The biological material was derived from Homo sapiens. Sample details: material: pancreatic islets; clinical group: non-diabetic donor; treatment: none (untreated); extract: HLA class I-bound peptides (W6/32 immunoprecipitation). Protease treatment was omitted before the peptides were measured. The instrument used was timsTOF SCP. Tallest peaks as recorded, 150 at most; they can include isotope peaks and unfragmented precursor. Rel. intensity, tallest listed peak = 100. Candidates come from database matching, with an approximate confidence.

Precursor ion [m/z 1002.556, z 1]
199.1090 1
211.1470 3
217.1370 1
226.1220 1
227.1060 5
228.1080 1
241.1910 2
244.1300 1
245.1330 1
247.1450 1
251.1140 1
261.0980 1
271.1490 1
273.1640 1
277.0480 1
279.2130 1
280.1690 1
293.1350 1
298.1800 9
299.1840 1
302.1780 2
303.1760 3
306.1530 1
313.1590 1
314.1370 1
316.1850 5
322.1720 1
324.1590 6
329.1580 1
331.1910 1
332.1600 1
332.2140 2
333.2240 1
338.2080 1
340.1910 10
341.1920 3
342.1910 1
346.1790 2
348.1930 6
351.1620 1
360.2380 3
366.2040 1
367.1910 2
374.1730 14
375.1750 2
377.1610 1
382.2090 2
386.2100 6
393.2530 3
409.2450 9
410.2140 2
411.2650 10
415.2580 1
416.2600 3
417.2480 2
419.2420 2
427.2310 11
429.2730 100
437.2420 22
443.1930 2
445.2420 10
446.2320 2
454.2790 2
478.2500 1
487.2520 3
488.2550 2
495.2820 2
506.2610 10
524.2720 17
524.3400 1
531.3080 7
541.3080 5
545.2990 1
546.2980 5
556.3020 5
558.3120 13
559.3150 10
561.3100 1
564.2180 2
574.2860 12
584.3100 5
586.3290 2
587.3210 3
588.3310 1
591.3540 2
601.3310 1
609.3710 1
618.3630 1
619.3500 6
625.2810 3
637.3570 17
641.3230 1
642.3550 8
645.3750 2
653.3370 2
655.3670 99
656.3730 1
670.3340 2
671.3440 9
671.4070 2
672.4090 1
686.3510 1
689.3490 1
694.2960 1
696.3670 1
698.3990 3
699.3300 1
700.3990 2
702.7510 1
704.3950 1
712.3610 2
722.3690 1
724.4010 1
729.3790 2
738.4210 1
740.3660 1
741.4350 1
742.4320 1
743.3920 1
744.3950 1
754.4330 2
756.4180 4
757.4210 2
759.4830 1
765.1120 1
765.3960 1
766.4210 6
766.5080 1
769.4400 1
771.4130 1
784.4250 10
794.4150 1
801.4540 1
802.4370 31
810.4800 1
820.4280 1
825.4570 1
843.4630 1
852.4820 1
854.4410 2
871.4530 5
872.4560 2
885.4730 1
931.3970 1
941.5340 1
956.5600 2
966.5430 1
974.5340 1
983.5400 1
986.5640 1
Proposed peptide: SLFPEPLSI - 0.99
Mods: none
Molecular formula: C48H75N9O14
Intensity explained: 69%
Backbone bonds with an ion: 7 of 8
Organism: Homo sapiens
Peak annotations: 199.11: internal-PE-CO | 211.15: internal-PL | 217.14: internal-FP-CO | 227.11: internal-PE | 228.11: internal-PE iso1 | 245.13: internal-FP | 280.17: internal-PLS-H2O | 298.18: internal-PLS | 299.18: internal-PLS iso1 | 322.17: internal-EPL-H2O | 324.16: internal-PEP | 332.21: y3 | 340.19: internal-EPL | 341.19: internal-EPL iso1 | 342.19: internal-EPL iso2 | 348.19: b3 | 374.17: internal-FPE | 375.18: internal-FPE iso1 | 411.27: y4-H2O | 417.25: a4 | 427.23: b4-H2O | 429.27: y4 | 437.24: internal-PEPL | 445.24: b4 | 487.25: internal-LFPE | 488.26: internal-LFPE iso1 | 524.27: internal-PEPLS | 546.30: a5 | 558.31: y5 | 574.29: b5 | 637.36: y6-H2O | 653.34: b6-H2O | 655.37: y6 | 656.37: y6 iso1 | 671.34: b6 | 766.42: b7-H2O | 784.43: b7 | 802.44: y7 | 843.46: a8 | 871.45: b8 | 872.46: b8 iso1